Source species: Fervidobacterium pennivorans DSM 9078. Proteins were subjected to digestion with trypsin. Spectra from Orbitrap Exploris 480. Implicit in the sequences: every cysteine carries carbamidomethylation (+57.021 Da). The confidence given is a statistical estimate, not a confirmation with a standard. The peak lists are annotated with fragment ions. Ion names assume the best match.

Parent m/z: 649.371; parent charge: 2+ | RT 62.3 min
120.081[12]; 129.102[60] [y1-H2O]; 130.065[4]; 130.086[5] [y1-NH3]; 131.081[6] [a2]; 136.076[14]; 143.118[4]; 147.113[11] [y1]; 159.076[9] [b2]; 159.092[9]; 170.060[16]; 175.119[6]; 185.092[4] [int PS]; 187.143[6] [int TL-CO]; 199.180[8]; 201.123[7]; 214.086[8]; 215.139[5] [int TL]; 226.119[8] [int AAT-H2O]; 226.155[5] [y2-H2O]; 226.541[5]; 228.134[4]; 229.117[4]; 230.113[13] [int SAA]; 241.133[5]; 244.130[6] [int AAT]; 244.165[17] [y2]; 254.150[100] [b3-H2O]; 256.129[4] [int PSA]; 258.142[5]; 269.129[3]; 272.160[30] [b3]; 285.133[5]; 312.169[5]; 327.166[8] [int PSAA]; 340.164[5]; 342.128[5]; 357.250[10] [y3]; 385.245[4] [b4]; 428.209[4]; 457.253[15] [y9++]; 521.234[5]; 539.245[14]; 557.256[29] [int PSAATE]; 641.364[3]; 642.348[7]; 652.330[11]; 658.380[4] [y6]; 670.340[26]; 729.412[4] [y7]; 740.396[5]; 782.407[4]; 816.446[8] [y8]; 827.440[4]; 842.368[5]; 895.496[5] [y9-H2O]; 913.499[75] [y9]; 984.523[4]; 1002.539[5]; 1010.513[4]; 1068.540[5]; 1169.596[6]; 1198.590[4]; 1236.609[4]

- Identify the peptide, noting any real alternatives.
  {"GTLIPSAATEIPK": "confident, 99%"}

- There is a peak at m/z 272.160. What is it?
  m/z 272.160 is labelled b3, which refers to the first 3 residues (GTL), charge 1+.

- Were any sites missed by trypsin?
  There are none.